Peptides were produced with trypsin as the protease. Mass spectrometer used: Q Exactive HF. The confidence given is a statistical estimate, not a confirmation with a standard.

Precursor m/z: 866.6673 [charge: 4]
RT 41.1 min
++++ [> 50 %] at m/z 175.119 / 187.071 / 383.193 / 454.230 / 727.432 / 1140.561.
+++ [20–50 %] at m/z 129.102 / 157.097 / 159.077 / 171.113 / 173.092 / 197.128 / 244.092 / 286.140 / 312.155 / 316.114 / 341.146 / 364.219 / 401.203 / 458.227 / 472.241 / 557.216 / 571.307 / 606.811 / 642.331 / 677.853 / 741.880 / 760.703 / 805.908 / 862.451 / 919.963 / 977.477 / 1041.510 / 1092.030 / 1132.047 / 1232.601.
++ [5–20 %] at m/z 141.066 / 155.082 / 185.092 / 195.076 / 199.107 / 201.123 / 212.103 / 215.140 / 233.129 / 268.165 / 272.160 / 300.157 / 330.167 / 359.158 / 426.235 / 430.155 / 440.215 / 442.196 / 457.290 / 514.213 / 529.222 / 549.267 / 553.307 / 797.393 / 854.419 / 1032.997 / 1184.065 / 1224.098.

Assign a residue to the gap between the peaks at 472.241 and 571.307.
The observed gap, 99.066, agrees with the residue mass of valine (V), 99.068.

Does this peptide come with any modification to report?
No reportable modification.

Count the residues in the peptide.
The peptide is 34 residues long.

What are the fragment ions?
175.119 [y1] | 457.290 [y4] | 727.432 [y6] | 364.219 [y6²⁺] | 606.811 [y12²⁺] | 642.331 [y13²⁺] | 677.853 [y14²⁺] | 741.880 [y15²⁺] | 805.908 [y16²⁺] | 862.451 [y17²⁺] | 919.963 [y18²⁺] | 977.477 [y19²⁺] | 1041.510 [y20²⁺] | 1092.030 [y21²⁺] | 1140.561 [y22²⁺] | 760.703 [y22³⁺] | 1184.065 [y23²⁺] | 1232.601 [y24²⁺] | 187.071 [b2] | 300.157 [b3] | 401.203 [b4] | 472.241 [b5] | 571.307 [b6] | 797.393 [y16-NH3²⁺] | 1032.997 [y20-NH3²⁺] | 1132.047 [y22-NH3²⁺] | 1224.098 [y24-NH3²⁺] | 383.193 [b4-H2O] | 454.230 [b5-H2O] | 159.077 [a2] | 272.160 [a3] | 129.102 [int VG-CO] | 155.082 [int GP] | 157.097 [int VG] | 171.113 [int AV] | 173.092 [int TA] | 185.092 [int PS] | 197.128 [int IT-H2O] | 199.107 [int PT] | 212.103 [int NP] | 215.140 [int IT] | 244.092 [int EN] | 286.140 [int VGE] | 312.155 [int DIT-H2O] | 316.114 [int GEE] | 330.167 [int DIT] | 341.146 [int ENP] | 430.155 [int GEEN] | 442.196 [int PTQD] | 557.216 [int PTQDD]

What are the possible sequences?
ADITAVGEENPSPTQDDLQQAAGNGAADNRGPKR
Confidence in the match: 99%
Other candidates: none